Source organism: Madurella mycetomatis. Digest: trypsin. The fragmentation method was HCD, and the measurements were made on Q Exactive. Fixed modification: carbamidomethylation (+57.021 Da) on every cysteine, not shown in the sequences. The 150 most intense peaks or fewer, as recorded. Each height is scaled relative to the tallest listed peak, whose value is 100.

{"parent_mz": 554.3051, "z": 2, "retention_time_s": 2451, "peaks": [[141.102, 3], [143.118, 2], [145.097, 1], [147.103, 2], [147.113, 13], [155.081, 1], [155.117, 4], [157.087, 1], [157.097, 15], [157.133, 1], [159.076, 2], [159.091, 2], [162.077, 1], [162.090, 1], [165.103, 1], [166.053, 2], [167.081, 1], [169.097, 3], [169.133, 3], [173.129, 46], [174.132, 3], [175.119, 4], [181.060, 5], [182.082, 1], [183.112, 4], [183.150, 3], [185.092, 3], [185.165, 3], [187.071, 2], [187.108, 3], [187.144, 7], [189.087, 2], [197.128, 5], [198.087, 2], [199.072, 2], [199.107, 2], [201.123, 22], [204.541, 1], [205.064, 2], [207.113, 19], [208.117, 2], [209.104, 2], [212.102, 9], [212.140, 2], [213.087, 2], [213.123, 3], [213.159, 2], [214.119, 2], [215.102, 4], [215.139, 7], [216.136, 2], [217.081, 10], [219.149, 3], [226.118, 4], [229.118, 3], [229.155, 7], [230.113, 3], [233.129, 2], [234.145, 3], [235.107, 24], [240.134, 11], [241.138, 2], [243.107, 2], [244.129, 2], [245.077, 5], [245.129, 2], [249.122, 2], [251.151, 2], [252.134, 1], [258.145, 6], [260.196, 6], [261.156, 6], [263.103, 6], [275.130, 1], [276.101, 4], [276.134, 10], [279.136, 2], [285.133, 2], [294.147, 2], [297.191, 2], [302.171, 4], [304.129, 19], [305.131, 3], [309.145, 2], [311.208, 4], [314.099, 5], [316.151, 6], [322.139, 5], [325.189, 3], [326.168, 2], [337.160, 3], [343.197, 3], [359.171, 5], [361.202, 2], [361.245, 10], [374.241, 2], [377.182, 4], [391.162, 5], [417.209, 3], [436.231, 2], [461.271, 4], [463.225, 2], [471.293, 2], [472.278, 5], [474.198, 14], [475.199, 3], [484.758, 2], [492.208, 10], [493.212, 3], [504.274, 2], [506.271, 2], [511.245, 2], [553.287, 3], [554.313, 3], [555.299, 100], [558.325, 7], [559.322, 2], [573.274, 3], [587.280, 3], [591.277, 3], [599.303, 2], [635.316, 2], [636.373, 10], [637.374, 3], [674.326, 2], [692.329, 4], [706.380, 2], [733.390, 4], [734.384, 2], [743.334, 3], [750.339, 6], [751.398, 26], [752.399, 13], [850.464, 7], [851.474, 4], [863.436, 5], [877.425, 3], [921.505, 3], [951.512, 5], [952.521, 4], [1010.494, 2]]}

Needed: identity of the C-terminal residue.
Lysine, i.e. K.

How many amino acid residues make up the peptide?
The peptide has 10 residues.

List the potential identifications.
GVTVDFQTIK - 0.99

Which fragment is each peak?
ion	m/z
y_1	147.113
b_2	157.097
b_3-H2O	240.134
b_3-H2O isotope	241.138
b_3	258.145
y_2	260.196
internal-TVD	316.151
internal-QTI-H2O	325.189
internal-QTI	343.197
internal-FQT-H2O	359.171
y_3	361.245
internal-FQT	377.182
internal-DFQ	391.162
y_4-H2O	471.293
y_4-NH3	472.278
internal-DFQT	492.208
internal-DFQT isotope	493.212
y_5	636.373
y_5 isotope	637.374
y_6-H2O	733.390
y_6	751.398
y_6 isotope	752.399
y_7	850.464
y_7 isotope	851.474
y_8	951.512
y_8 isotope	952.521

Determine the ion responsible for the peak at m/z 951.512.
Peak at m/z 951.512, assigned y_8: the last 8 residues (TVDFQTIK), charge 1+.

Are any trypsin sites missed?
No missed cleavages.

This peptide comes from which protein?
glycine--tRNA ligase (MMYC01_209174, A0A175VUI8), residues 599 to 608.